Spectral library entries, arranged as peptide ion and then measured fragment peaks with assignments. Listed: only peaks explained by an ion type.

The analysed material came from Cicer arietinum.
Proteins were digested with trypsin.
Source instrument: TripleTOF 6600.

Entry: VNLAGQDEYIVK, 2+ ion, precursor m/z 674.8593
147.113 [6%](y1)  185.129 [6%](LA internal)  186.123 [21%](a2)  200.139 [14%](NL-CO internal)  214.118 [86%](b2)  228.135 [23%](NL internal)
246.182 [13%](y2)  293.114 [6%](EY internal)  309.191 [6%](b3-H2O)  327.201 [29%](b3)  381.216 [11%](b4-NH3)  398.237 [8%](b4)
430.155 [6%](GQDE internal)  522.326 [15%](y4)  766.406 [13%](y6)  894.470 [10%](y7)  934.466 [13%](y8-NH3)  951.476 [100%](y8)
1022.517 [74%](y9)  1135.606 [32%](y10)  1232.601 [2%](y11-NH3)
Est. probability: 99%

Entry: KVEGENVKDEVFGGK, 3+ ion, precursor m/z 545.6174
102.053 [2%](imm. E)  120.081 [3%](imm. F)  129.102 [53%](y1-H2O)  130.087 [3%](y1-NH3)  147.112 [9%](y1)  186.125 [5%](y2-H2O)
201.124 [4%](VE-CO internal)  204.135 [10%](y2)  211.143 [5%](b2-NH3)  228.171 [5%](b2)  229.118 [4%](VE internal)  261.157 [18%](y3)
301.116 [5%](GEN internal)  344.144 [3%](DEV internal)  357.213 [2%](b3)  408.224 [18%](y4)  440.233 [4%](y8²⁺)  472.242 [4%](VKDE internal)
500.257 [2%](b9²⁺)  507.292 [11%](y5)  543.274 [4%](b5)  618.322 [3%](y6-H2O)  619.307 [5%](y6-NH3)  636.334 [10%](y6)
639.818 [11%](y12²⁺)  640.298 [14%](b6-NH3)  657.317 [9%](b6)  728.396 [5%](a7)  733.356 [2%](y7-H2O)  739.365 [10%](b7-NH3)
745.367 [5%](y14-NH3²⁺)  751.361 [43%](y7)  756.394 [14%](b7)  879.457 [24%](y8)  978.530 [5%](y9)  1075.534 [2%](y10-NH3)
1092.566 [5%](y10)  1128.554 [2%](b10)  1278.633 [4%](y12)  1389.660 [9%](y13-H2O)  1407.674 [34%](y13)  1506.743 [34%](y14)
1634.838 [100%](prec)
Est. probability: 99%

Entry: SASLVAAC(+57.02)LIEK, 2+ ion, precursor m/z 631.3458
131.082 [32%](a2)  228.098 [18%](b3-H2O)  246.110 [36%](b3)  276.150 [14%](y2)  341.180 [18%](b4-H2O)  345.159 [27%](AC(+57.02)L internal)
359.193 [18%](b4)  389.234 [9%](y3)  416.197 [18%](AAC(+57.02)L internal)  529.294 [23%](b6)  662.364 [18%](y5)  733.388 [36%](y6)
804.435 [100%](y7)  903.495 [64%](y8)  1016.599 [23%](y9)  1097.575 [5%](b11-H2O)  1103.600 [14%](y10)
Est. probability: 99%